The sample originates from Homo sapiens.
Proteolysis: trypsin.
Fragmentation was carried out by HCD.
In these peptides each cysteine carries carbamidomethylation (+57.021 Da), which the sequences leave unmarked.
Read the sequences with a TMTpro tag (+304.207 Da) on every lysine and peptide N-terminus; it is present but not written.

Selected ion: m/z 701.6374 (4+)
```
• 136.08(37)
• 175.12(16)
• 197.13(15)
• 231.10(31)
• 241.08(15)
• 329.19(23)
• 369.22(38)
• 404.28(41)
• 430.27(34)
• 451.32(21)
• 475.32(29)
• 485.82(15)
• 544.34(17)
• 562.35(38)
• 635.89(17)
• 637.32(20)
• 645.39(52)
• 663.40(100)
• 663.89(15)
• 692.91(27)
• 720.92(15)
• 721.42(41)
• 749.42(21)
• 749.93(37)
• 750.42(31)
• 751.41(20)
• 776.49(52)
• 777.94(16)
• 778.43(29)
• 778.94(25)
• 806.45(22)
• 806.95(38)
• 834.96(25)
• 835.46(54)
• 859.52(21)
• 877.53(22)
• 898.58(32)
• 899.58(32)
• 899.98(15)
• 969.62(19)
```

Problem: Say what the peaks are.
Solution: 175.12 = y1 +R, 369.22 = y3 +PP, 898.58 = y5 +PK, 969.62 = y6 +A, 663.89 = y11^2, 720.92 = y13^2 +GG, 777.94 = y15^2 +GG, 806.45 = y16^2 +G, 834.96 = y17^2 +G, 404.28 = b1 +V, 475.32 = b2 +A, 562.35 = b3 +S, 663.40 = b4 +T, 776.49 = b5 +L, 877.53 = b6 +T, 544.34 = b3-H2O, 645.39 = b4-H2O, 859.52 = b6-H2O, 231.10 = int(TE), 806.95 = y16^2 isotope, 899.58 = y5 isotope

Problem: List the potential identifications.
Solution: VASTLTEEGGGGGGGGGSVAPKPPR, 0.99

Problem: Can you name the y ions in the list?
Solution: y1, y3, y5, y6, y11, y13, y15, y16 and y17.

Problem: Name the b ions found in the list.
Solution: b1, b2, b3, b4, b5 and b6.